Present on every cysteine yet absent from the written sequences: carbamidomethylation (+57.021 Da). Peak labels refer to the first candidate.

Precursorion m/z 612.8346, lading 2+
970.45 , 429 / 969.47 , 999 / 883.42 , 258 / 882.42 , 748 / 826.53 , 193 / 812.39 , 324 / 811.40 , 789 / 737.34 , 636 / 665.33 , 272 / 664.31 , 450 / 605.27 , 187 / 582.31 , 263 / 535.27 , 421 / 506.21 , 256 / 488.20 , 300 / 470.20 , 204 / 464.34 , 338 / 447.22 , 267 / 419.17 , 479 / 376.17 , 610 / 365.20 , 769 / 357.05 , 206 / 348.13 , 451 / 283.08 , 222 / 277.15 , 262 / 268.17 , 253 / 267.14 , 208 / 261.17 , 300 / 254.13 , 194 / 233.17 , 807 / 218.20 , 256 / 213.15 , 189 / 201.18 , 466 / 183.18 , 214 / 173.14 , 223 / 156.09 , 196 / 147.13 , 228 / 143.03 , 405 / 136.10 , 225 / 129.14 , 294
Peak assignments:
m/z 969.47: y9
m/z 811.40: y7
m/z 365.20: y3
m/z 882.42: y8
m/z 348.13: y3-NH3
m/z 664.31: y6
m/z 970.45: y9 isotope
m/z 535.27: y5
m/z 143.03: b2
m/z 464.34: y4
m/z 812.39: y7 isotope
m/z 129.14: y1-H2O
m/z 447.22: y4-NH3
m/z 883.42: y8 isotope
m/z 218.20: y2
m/z 147.13: y1
Proposed sequence: AALSAFEAVFAK (prob. 0.99)
Monoisotopic mass: 1223.6550 Da
Precursor error: -0.3 ppm
Explained intensity: 50%
Bond coverage: 10 of 11
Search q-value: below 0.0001
Source protein: Methionine synthase (Tery_2492, Q111X5)
Order taken from the database: none

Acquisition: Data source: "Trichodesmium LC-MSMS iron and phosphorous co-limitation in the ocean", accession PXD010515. Species of origin: Trichodesmium erythraeum IMS101. Recorded for this sample: strain: IMS101. The proteins had been digested by trypsin. Instrument = Orbitrap Fusion. Expect fragment mass errors of up to 0.5 m/z.